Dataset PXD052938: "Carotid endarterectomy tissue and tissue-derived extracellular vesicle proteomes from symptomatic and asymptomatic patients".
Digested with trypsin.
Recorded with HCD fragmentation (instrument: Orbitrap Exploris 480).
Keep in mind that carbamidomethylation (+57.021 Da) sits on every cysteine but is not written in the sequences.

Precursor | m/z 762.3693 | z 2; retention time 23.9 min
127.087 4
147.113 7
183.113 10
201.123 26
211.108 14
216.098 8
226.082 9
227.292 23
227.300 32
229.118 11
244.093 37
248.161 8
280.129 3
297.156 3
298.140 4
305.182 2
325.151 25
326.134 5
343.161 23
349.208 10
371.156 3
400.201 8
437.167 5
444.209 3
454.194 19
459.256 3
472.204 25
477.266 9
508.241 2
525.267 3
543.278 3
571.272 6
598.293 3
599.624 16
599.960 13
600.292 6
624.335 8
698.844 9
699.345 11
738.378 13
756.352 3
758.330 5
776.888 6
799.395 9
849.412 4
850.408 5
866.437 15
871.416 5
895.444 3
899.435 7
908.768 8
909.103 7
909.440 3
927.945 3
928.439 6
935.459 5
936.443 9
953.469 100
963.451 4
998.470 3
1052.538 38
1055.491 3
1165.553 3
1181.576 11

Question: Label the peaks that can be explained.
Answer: 147.113: y1 | 248.161: y2 | 349.208: y3 | 477.266: y4 | 624.335: y5 | 738.378: y6 | 866.437: y7 | 953.469: y8 | 1052.538: y9 | 1181.576: y10 | 229.118: b2 | 343.161: b3 | 472.204: b4 | 571.272: b5 | 459.256: y4-H2O | 849.412: y7-NH3 | 935.459: y8-H2O | 936.443: y8-NH3 | 211.108: b2-H2O | 325.151: b3-H2O | 326.134: b3-NH3 | 454.194: b4-H2O | 201.123: a2 | 444.209: a4 | 543.278: a5 | 216.098: SQ internal | 226.082: NE-H2O internal | 244.093: NE internal

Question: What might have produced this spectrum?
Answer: {"EVNEVSQNFQTTK": 0.99}

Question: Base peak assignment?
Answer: m/z 953.469 is due to y8, that is, the last 8 residues (SQNFQTTK), charge 1+.

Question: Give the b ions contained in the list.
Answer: b2, b3, b4 and b5.